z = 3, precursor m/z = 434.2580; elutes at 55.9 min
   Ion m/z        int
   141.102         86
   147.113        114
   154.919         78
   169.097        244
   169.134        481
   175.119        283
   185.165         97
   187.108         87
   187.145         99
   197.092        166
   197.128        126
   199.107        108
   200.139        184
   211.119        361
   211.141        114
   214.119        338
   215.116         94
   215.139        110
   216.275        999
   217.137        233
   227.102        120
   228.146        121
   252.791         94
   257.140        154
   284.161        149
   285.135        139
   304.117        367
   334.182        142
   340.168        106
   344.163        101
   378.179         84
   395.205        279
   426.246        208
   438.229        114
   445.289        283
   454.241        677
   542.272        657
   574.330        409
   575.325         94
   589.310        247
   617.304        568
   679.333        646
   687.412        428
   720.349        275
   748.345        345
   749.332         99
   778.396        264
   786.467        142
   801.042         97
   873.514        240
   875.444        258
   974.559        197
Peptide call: VNLTSVLEAARK (confidence 99%)
PTMs: none
Calculated mass: 1299.7510 Da
Mass error: +0.9 ppm
Share of listed intensity explained: 17%
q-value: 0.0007
Protein's organism: Bos taurus
Neutral mass: 1299.752 Da
Stretches of unproven order: V1-N2, S5-V6, A9-R11
Annotated peaks: 147.113: y1+, 197.092: b2-NH3+, 214.119: b2+, 445.289: y4+, 574.330: y5+, 687.412: y6+, 873.514: y8+, 974.559: y9+

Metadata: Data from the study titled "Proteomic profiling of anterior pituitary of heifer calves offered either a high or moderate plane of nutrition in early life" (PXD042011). The sample was sourced from Bos taurus. The sample: material: anterior pituitary; time: 21 weeks of age. For digestion, trypsin was used. Recorded with HCD fragmentation (instrument: Q Exactive HF).